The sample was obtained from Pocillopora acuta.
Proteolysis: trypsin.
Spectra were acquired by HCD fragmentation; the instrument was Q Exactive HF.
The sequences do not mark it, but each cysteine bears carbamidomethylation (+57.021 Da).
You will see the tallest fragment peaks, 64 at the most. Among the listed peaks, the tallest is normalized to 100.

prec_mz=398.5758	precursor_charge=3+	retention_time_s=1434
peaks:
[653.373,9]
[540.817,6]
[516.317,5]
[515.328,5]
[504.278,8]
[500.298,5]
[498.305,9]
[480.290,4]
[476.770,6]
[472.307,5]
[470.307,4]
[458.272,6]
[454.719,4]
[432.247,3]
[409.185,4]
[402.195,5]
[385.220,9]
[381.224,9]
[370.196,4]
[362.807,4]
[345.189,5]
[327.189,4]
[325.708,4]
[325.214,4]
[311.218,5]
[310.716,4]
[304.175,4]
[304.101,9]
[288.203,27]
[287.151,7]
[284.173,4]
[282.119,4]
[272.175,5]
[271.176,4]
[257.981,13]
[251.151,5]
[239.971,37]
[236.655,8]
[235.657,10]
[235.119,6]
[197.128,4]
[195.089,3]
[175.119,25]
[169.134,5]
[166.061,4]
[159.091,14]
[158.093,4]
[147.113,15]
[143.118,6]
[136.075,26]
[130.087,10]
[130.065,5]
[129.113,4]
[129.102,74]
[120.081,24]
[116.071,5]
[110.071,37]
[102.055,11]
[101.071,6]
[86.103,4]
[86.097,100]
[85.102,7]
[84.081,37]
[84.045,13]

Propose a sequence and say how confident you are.
LKWIHANLAK (prob. 0.99)

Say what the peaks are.
84.081,imm K-NH3
86.097,imm L/I
110.071,imm H
129.102,y1-H2O
130.087,y1-NH3
147.113,y1
159.091,imm W
271.176,b4^2
327.189,y6^2
432.247,b7^2
476.770,y8^2
516.317,y5
540.817,y9^2
653.373,y6